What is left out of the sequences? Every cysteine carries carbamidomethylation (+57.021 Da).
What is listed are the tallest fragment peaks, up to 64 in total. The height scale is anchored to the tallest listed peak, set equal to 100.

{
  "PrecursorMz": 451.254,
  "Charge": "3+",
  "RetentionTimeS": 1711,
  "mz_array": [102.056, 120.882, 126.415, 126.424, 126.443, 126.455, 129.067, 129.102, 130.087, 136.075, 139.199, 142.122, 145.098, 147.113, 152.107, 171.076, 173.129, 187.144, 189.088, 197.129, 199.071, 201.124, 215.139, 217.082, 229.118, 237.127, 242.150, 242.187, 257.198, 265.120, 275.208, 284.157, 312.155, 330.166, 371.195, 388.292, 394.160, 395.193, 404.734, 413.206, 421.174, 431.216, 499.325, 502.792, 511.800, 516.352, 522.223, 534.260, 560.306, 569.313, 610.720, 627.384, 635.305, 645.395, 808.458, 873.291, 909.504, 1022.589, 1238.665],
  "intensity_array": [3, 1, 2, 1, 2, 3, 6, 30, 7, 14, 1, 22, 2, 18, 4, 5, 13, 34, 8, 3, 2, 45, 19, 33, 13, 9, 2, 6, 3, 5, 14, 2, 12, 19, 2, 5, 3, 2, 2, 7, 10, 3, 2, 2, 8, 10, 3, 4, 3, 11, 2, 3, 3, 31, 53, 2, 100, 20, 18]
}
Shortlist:
1) ITDLTYEQLKK: 0.99
Chemical formula: C61H102N14O20; Explained intensity: 87%; Bonds covered: 10 of 10; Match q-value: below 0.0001; Stretches of unproven order: none
Ions assigned: {"y1": 147.113, "y2": 275.208, "y3": 388.292, "y4": 516.352, "y5": 645.395, "y6": 808.458, "y6++": 404.734, "y7": 909.504, "y8": 1022.589, "y8++": 511.800, "y9++": 569.313, "y10": 1238.665, "b2": 215.139, "b3": 330.166, "y1-H2O": 129.102, "y1-NH3": 130.087, "y2-H2O": 257.198, "y4-NH3": 499.325, "y5-H2O": 627.384, "y8-H2O++": 502.792, "y9-H2O++": 560.306, "b2-H2O": 197.129, "b3-H2O": 312.155, "a2": 187.144, "internal TD-CO": 189.088, "internal TD-H2O": 199.071, "internal DL-CO": 201.124, "internal TD": 217.082, "internal DL": 229.118, "internal QL": 242.150, "internal LK": 242.187, "internal TY": 265.120, "internal EQL": 371.195, "internal TYE": 394.160, "internal YEQ": 421.174, "internal TDLT": 431.216, "internal TYEQ": 522.223, "internal YEQL": 534.260, "immonium E": 102.056, "immonium Y": 136.075}

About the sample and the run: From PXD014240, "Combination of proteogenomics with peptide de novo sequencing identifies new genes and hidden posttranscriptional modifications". The biological material was derived from Sordaria macrospora. Sample conditions: strain: R19027 (wild type); genotype: wild type; genome: PRJNA391581; material: mycelium; time: 7 days; medium: BMM liquid medium; method: trypsin digestion, pH 8. The sample was digested using trypsin.